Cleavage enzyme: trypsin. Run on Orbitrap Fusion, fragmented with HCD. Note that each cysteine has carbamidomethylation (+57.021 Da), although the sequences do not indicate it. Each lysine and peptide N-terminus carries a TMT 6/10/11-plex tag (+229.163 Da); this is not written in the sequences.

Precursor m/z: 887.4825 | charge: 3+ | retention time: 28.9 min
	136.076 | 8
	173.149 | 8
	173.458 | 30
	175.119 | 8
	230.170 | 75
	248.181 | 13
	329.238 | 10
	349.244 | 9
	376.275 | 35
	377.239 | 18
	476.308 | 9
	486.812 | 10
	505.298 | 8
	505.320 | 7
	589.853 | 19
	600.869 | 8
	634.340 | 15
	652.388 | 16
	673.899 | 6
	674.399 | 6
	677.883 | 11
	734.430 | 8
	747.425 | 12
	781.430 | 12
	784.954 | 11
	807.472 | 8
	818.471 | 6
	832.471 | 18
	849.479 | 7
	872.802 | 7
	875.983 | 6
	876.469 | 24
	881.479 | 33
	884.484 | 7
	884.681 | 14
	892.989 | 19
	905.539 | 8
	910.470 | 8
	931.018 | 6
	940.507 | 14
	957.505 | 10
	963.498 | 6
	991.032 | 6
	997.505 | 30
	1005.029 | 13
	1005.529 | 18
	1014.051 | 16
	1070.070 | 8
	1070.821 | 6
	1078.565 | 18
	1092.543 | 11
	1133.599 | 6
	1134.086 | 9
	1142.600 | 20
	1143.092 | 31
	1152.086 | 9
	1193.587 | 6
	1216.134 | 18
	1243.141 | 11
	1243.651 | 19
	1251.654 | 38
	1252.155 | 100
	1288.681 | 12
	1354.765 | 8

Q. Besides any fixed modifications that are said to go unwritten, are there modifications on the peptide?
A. Yes, list deamidation on Q15.

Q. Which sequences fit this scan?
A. FQELESETLKSEEFQ(+0.98)K - high, 99%

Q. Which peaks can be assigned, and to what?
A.
| m/z | ion |
|---|---|
| 230.170 | tag ion |
| 349.244 | a1 |
| 376.275 | y1 |
| 377.239 | b1 |
| 505.298 | b2 |
| 505.320 | y2 |
| 634.340 | b3 |
| 652.388 | y3 |
| 677.883 | y7++ |
| 734.430 | y8++ |
| 747.425 | b4 |
| 781.430 | y4 |
| 784.954 | y9++ |
| 832.471 | b10++ |
| 849.479 | y10++ |
| 875.983 | b11++ |
| 876.469 | b5 |
| 881.479 | prec-H2O+++ |
| 884.484 | y11-NH3++ |
| 892.989 | y11++ |
| 910.470 | y5 |
| 940.507 | b12++ |
| 957.505 | y12++ |
| 963.498 | b6 |
| 997.505 | y6 |
| 1005.029 | b13++ |
| 1005.529 | y13-NH3++ |
| 1014.051 | y13++ |
| 1078.565 | b14++ |
| 1092.543 | b7 |
| 1133.599 | y15-H2O++ |
| 1134.086 | b15-H2O++ |
| 1142.600 | y15++ |
| 1143.092 | b15++ |
| 1193.587 | b8 |
| 1354.765 | y7 |